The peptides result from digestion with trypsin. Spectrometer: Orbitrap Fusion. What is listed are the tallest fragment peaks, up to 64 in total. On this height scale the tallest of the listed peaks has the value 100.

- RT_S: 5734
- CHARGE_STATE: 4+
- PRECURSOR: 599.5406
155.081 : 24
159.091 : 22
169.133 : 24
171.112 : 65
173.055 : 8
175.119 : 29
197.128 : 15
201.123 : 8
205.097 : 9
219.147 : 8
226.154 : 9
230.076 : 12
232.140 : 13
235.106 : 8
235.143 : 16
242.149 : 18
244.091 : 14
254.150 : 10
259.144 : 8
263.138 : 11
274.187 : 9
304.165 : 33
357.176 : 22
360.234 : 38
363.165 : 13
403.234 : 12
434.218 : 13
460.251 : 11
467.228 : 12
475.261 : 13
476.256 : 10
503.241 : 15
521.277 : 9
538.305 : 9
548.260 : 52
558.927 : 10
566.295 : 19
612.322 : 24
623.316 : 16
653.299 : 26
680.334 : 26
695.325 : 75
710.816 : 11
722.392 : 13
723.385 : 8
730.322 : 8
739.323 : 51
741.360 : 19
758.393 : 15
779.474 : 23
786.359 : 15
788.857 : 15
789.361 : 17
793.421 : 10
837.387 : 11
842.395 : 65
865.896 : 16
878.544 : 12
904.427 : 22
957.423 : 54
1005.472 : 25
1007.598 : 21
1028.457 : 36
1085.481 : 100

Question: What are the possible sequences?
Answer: VGFVYVGPVGDGGWTYEHDKGR, 0.99

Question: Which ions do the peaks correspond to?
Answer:
mz,ion
159.091,y4^3
175.119,y1
230.076,internal-GDG
232.140,y2
254.150,internal-VGP
304.165,b3
360.234,y3
403.234,b4
467.228,internal-GFVY
475.261,y4
503.241,y8^2
538.305,a5
566.295,b5
612.322,y5
653.299,y11^2
710.816,y12^2
722.392,b7
730.322,y13-H2O^2
739.323,y13^2
741.360,y6
788.857,y14^2
789.361,y14^2 iso1
837.387,y15^2
865.896,y16^2
904.427,y7
1005.472,y8
Another precursor seems to contribute: IGADFFNC[Carbamidomethyl]VR, 2+, precursor 599.79. Ions: b2 171.112, b3 242.149, y2 274.187, b4 357.176, y3 434.218, y4 548.260, y5 695.325, y6 842.395, y7 957.423, y8 1028.457, y9 1085.481